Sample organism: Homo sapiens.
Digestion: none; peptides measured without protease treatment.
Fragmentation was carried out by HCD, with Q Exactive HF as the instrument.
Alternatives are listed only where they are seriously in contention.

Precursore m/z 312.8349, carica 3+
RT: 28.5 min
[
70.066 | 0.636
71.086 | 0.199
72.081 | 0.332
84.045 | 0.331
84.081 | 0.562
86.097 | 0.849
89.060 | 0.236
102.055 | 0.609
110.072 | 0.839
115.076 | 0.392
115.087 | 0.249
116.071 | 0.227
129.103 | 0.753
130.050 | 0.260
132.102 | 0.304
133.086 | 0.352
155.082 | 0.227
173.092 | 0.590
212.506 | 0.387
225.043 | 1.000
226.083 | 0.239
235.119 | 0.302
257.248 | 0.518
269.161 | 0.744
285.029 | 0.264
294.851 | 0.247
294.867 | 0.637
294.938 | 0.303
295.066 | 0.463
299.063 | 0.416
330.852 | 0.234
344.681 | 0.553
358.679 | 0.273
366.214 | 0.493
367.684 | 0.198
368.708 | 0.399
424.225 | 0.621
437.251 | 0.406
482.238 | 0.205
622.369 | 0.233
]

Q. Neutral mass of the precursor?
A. 935.483 Da, from (m/z − 1.00728) × 3.

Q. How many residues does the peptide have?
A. A total of 9 residues.

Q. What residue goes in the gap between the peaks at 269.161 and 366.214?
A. Peak-to-peak difference 97.053; matches proline (P), residue mass 97.053.

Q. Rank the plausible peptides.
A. AENGKAPHL 0.99

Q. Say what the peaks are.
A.
ion	m/z
immonium P	70.066
immonium E-H2O	84.045
immonium K-NH3	84.081
immonium L/I	86.097
immonium E	102.055
immonium H	110.072
y1	132.102
a2	173.092
y2	269.161
y3	366.214
y7++	368.708
y8-H2O++	424.225
y4	437.251
b5-H2O	482.238
y6	622.369

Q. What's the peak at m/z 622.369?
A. It is y6 at m/z 622.369: the last 6 residues (GKAPHL), charge 1+.

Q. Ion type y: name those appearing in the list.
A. y1, y2, y3, y4, y6 and y7.

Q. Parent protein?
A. Ankyrin repeat domain-containing protein 13C (ANKRD13C, Q8N6S4), residues 428 to 436.